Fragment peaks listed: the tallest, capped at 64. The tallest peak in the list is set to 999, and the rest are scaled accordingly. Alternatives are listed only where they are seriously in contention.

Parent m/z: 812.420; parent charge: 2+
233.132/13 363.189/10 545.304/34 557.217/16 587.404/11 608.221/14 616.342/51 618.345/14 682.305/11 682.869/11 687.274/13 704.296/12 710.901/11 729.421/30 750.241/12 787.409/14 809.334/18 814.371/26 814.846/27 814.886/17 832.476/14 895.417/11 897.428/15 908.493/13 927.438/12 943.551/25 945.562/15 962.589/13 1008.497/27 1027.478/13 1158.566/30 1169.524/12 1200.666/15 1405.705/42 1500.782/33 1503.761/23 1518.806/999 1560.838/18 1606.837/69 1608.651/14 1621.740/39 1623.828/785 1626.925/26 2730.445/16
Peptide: M(ox)IYEQK(hib)IAELQR (0.40)
Neutral mass: 1622.825 Da
Fragment assignments:
mz,ion
545.30,y4
616.34,y5
729.42,y6
943.55,y7
1200.67,y9
895.42,b6
1008.50,b7
233.13,a2
1623.83,precursor

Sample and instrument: Sample species: Mus musculus. The sample: material: kidney. Proteins were cut into peptides with trypsin. The experiment used timsTOF Pro as its mass spectrometer. Where isotope peaks gave a fragment's charge, it was converted to its singly charged m/z.